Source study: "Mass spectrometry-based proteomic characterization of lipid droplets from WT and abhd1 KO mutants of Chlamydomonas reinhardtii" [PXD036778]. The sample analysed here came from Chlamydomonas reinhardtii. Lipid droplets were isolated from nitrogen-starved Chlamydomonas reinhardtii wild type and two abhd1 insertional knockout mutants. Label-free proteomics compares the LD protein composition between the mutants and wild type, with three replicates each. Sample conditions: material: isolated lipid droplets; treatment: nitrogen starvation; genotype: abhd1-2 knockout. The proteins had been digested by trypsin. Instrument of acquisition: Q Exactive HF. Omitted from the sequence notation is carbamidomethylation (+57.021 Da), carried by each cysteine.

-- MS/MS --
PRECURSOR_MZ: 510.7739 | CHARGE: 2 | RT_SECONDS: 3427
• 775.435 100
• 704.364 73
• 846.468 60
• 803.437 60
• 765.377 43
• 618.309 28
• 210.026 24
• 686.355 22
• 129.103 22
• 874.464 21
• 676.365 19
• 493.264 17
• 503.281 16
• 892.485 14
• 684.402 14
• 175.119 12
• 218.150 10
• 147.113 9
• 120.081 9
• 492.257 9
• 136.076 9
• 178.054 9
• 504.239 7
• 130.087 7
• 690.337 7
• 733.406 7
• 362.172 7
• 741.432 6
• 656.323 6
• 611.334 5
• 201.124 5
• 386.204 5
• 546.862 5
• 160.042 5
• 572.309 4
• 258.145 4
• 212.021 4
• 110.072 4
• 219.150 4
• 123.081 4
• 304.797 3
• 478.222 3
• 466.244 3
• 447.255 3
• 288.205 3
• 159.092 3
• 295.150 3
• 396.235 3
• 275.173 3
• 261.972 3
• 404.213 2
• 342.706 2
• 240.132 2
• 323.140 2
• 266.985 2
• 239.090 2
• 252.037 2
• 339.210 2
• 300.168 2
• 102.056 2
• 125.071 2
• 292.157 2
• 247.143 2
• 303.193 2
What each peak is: {"y_6": 765.38, "y_5": 618.31, "a_2": 129.10, "y_4": 503.28, "y_1": 147.11, "Imm-F": 120.08, "y_1-NH3": 130.09, "y_3-H2O": 386.20, "y_2-NH3": 258.15, "y_2": 275.17, "y_3": 404.21, "Imm-E": 102.06}
Peptide call: GVVFDVEQK (0.99)
PTMs: none
Calculated mass: 1019.5288 Da
Mass error: +4.4 ppm
Matched intensity: 20%
Protein match: Uncharacterized protein (CHLRE_02g092350v5, A8I9D0)
Species: Chlamydomonas reinhardtii
Measured neutral mass: 1019.533 Da
Order not fixed by the main ion series: G1-V3